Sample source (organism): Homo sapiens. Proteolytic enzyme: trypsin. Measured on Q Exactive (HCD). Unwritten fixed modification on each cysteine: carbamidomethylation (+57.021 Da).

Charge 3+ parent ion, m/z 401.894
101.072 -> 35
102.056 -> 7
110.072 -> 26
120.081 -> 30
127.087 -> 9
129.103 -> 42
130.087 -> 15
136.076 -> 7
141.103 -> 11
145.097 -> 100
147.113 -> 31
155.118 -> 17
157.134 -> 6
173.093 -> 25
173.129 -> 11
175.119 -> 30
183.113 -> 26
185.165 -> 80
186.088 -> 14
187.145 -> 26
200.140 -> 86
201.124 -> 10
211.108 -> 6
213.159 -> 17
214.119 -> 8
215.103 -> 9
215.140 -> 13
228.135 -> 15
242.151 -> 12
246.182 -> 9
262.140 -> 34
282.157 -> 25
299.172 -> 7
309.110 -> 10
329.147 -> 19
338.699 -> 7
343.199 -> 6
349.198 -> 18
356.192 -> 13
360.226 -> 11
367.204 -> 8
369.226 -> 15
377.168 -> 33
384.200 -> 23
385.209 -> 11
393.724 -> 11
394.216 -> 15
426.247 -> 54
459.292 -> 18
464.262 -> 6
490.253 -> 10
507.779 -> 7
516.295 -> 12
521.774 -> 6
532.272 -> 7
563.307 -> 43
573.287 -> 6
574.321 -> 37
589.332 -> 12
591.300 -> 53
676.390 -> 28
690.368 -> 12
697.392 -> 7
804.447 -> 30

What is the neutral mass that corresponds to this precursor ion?
1202.660 Da, from (m/z − 1.00728) × 3.

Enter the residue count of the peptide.
11 amino acid residues.

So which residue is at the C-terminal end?
Arginine, symbol R.

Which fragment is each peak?
y1 +R at 175.119 | y3 +PP at 369.226 | y4 +G at 426.247 | y5 +H at 563.307 | y5 2+ at 282.157 | y6 +L at 676.390 | y6 2+ at 338.699 | y7 +Q at 804.447 | y9 2+ +NI at 516.295 | b2 +TA at 173.093 | y7-NH3 2+ at 394.216 | y9-NH3 2+ at 507.779 | a2 at 145.097 | internal ANI at 299.172 | internal NIQ at 356.192 | imm(Q) at 101.072 | imm(H) at 110.072

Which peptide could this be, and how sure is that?
TANIQLHGPPR
Confidence in the match: 0.99

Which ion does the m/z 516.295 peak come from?
The ion at m/z 516.295 is y9 2+, corresponding to the last 9 residues (NIQLHGPPR), charge 2+.